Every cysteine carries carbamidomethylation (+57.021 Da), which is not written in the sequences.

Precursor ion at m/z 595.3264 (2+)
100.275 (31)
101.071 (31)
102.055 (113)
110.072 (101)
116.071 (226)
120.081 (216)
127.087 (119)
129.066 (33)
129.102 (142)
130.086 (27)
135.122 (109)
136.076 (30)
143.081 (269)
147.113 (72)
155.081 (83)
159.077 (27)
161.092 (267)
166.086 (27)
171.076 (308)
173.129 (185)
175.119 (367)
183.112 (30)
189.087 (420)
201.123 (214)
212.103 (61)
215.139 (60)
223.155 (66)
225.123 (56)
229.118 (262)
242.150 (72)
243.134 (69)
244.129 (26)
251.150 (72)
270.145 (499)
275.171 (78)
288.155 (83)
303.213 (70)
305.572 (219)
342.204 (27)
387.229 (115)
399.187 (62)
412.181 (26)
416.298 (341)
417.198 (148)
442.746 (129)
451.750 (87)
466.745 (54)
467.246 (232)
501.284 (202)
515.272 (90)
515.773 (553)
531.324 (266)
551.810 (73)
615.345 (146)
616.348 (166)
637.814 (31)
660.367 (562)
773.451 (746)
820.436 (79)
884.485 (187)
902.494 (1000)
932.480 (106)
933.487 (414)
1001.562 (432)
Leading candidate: STVELEDLKR
Confidence: 99%
Modifications: none | Formula: C50H88N14O19 | Precursor error: +2.7 ppm | Matched intensity: 65% | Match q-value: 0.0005 | Species: Mus musculus | Precursor neutral mass: 1188.638 Da | Termini: one end was not made by the enzyme | Residues whose order the peaks leave open: none
Peak assignments: {"902.494": "y7+", "773.451": "y6+", "660.367": "y5+", "270.145": "b3-H2O+", "1001.562": "y8+", "189.087": "b2+", "175.119": "y1+", "416.298": "y3+", "171.076": "b2-H2O+", "161.092": "a2+", "531.324": "y4+", "229.118": "int VE", "201.123": "int TV", "501.284": "y8++", "884.485": "y7-H2O+", "173.129": "int TV-CO", "417.198": "b4+", "442.746": "y7-H2O++", "387.229": "y6++", "102.055": "immonium E", "451.750": "y7++", "288.155": "b3+", "551.810": "y9++", "303.213": "y2+", "243.134": "int EL", "399.187": "b4-H2O+", "215.139": "int EL-CO", "225.123": "int EL-H2O", "183.112": "int TV-H2O", "342.204": "int VEL"}

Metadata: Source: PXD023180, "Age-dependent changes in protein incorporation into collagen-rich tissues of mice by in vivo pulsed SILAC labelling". The sample derives from Mus musculus. Conditions of this sample: treatment: pulsed SILAC heavy lysine diet. The digestion used trypsin. Acquired with HCD fragmentation.